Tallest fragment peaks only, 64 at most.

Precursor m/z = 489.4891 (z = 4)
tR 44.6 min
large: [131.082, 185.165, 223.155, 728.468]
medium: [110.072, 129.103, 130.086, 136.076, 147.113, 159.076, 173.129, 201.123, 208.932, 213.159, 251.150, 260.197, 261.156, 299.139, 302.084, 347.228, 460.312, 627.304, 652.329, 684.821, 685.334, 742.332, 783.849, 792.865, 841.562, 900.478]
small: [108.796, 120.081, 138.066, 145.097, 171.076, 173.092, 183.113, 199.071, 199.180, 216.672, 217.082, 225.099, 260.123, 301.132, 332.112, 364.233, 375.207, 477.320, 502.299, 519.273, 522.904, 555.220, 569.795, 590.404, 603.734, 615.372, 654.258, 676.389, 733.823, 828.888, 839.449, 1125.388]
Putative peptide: VLSATDDDTHSHTDISIK
Confidence: high
Modifications: none
Elemental formula: C81H131N23O33
Mass error: -0.3 ppm
Matched intensity: 63%
Backbone bonds with an ion: 13 of 17
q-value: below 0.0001
Measured neutral mass: 1953.927 Da
Interpreted peaks: 110.072 (H immonium), 129.103 (y1-H2O), 130.086 (y1-NH3), 131.082 (int(SA-CO)), 145.097 (int(AT-CO)), 147.113 (y1), 159.076 (int(SA)), 173.092 (int(AT)), 173.129 (int(LS-CO)), 183.113 (int(LS-H2O)), 185.165 (a2), 199.071 (int(TD-H2O)), 201.123 (int(LS)), 213.159 (b2), 217.082 (int(TD)), 225.099 (int(HS)), 260.123 (int(SAT)), 260.197 (y2), 347.228 (y3), 460.312 (y4), 519.273 (y9++), 569.795 (y10++), 627.304 (y11++), 676.389 (y6), 684.821 (y12++), 733.823 (y13-NH3++), 742.332 (y13++), 783.849 (y14-H2O++), 792.865 (y14++), 900.478 (y8)

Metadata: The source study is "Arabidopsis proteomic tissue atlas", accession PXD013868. Sampled organism(s): Arabidopsis thaliana. Sample conditions: strain: Columbia-0; genotype: wild type. Proteins were subjected to digestion with trypsin. The peptide ions were fragmented by HCD; the mass spectrometer was Q Exactive HF.